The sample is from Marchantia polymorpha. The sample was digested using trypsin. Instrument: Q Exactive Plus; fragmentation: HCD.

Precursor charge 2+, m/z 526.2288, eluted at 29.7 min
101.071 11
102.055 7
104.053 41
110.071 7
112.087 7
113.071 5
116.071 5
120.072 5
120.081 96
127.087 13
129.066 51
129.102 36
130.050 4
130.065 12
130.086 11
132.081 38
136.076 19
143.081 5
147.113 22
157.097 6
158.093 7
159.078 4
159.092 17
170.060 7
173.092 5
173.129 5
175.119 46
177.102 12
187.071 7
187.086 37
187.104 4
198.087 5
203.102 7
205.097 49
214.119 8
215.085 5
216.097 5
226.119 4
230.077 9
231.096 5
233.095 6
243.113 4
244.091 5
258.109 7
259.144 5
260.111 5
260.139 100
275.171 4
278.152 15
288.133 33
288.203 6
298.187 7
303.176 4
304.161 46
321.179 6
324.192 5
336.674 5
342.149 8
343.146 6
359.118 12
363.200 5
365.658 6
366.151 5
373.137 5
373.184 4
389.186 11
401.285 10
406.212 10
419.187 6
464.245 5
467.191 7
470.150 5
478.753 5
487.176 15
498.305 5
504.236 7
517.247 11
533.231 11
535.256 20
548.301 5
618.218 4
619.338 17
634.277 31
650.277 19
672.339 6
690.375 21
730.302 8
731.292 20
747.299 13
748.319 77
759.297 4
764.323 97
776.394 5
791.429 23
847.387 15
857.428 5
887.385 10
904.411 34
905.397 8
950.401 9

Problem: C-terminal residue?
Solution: Lysine, i.e. K.

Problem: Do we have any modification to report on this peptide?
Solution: The answer is no.

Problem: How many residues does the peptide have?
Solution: Residue count: 8.

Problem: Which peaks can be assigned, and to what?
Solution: 101.071 is Imm-Q | 102.055 is Imm-E | 104.053 is Imm-M | 129.102 is y1-H2O | 130.086 is y1-NH3 | 147.113 is y1 | 159.092 is Imm-W | 260.139 is a2 | 278.152 is y2 | 288.133 is b2 | 359.118 is internal NDE | 373.137 is internal DEQ | 389.186 is y3-NH3 | 406.212 is y3 | 467.191 is y7-NH3²⁺ | 487.176 is internal NDEQ | 517.247 is y4-H2O | 535.256 is y4 | 650.277 is y5 | 747.299 is y6-NH3 | 764.323 is y6 | 950.401 is y7

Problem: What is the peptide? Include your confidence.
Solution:
  TWNDEQMK	0.99
Another precursor seems to contribute: FGVNTNDER [z=2] - 175.119 is y1 | 205.097 is b2 | 304.161 is y2 | 419.187 is y3 | 533.231 is y4 | 634.277 is y5 | 748.319 is b7 | 847.387 is y7 | 904.411 is y8